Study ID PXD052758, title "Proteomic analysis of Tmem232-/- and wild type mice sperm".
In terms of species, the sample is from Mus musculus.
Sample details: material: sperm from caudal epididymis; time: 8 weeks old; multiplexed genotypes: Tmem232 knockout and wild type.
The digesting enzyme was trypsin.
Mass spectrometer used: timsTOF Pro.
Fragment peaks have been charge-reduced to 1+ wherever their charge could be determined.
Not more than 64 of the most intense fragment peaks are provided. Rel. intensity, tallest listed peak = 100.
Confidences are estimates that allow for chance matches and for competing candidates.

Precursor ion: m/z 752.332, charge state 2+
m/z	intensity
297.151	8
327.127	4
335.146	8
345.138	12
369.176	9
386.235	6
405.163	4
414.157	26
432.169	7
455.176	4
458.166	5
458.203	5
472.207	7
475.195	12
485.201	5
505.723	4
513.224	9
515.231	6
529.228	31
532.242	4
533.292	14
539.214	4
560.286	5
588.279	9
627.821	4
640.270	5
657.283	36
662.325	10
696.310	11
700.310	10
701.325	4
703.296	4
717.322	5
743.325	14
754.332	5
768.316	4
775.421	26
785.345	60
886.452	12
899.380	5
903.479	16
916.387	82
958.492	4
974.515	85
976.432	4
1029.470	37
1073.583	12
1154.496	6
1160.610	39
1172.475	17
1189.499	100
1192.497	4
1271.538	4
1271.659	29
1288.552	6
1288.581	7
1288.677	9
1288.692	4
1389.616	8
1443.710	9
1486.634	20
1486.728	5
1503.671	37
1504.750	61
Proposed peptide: NTVC[Carbamidomethyl]LMQQGHC[Carbamidomethyl]R - almost certain
Mods: carbamidomethylation on C4 and carbamidomethylation on C11
Calculated monoisotopic mass: 1502.6541 Da
Matched intensity: 44%
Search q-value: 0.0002
Observed mass: 1502.649 Da
Order not shown by the fragments: T2-V3, C11-R12
Ions assigned:
y2 335.146
y3 472.207
y4 529.228
y5 657.283
y6 785.345
y7 916.387
y8 1029.470
y9 1189.499
y11 1389.616
b4 475.195
b5 588.279
y3-NH3 455.176
y6-NH3 768.316
y9-NH3 1172.475
y10-NH3 1271.538
b3-H2O 297.151
b4-NH3 458.166
a5 560.286
precursor-H2O(2+) 743.325
int(C[Carbamidomethyl]LM) 405.163